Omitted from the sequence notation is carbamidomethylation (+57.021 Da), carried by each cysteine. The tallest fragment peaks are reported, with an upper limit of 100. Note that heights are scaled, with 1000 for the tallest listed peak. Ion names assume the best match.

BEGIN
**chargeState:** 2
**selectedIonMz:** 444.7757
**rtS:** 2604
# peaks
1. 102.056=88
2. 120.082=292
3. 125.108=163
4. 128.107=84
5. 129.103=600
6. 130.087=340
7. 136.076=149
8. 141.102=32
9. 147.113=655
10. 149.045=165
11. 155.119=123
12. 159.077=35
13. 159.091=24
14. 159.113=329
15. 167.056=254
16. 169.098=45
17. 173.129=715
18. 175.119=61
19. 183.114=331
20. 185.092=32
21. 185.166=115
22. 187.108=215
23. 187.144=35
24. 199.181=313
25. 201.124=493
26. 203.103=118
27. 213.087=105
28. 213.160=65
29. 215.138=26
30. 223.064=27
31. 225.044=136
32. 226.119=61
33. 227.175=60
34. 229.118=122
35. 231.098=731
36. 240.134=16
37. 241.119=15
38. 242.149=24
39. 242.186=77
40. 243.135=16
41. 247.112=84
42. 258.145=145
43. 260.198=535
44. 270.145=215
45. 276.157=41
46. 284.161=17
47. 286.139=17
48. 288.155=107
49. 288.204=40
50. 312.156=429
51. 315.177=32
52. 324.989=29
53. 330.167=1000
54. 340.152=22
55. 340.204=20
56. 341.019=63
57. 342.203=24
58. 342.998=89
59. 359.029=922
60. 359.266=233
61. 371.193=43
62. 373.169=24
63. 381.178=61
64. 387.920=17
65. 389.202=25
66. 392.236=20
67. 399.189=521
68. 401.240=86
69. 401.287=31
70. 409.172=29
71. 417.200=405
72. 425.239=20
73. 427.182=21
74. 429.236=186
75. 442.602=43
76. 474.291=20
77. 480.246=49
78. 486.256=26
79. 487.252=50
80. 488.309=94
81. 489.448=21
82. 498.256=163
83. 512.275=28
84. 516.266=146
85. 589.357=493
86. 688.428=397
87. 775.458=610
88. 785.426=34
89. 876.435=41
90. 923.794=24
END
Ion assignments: 147.113 (y1 +K), 260.198 (y2 +I), 359.266 (y3 +V), 488.309 (y4 +E), 589.357 (y5 +T), 688.428 (y6 +V), 775.458 (y7 +S), 201.124 (b2 +LS), 401.240 (b4 +VT), 129.103 (y1-18), 130.087 (y1-17), 242.186 (y2-18), 183.114 (b2-18), 512.275 (b5-18), 173.129 (a2), 270.145 (int(SVT-18)), 288.155 (int(SVT)), 312.156 (int(VTE-18)), 330.167 (int(VTE)), 342.203 (int(EVI)), 417.200 (int(SVTE)), 429.236 (int(VTEV)), 102.056 (imm. E)
Proposed sequence: LSVTEVIK
Confidence: 99%
Calculated monoisotopic mass: 887.5328 Da | Precursor mass error: +4.6 ppm | Intensity explained: 54% | Bond coverage: 7 of 7 | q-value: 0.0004 | Protein match: Uncharacterized protein (HMPREF9195_00579, A0AA87NTL1) | Protein positions: 49-56 | Precursor neutral mass: 887.537 Da

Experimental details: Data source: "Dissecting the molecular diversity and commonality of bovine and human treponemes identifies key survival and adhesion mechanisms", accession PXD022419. Sample details: organism: Treponema sp. T19; material: cell pellet. The sample was digested using trypsin. Mass spectrometer used: Q Exactive.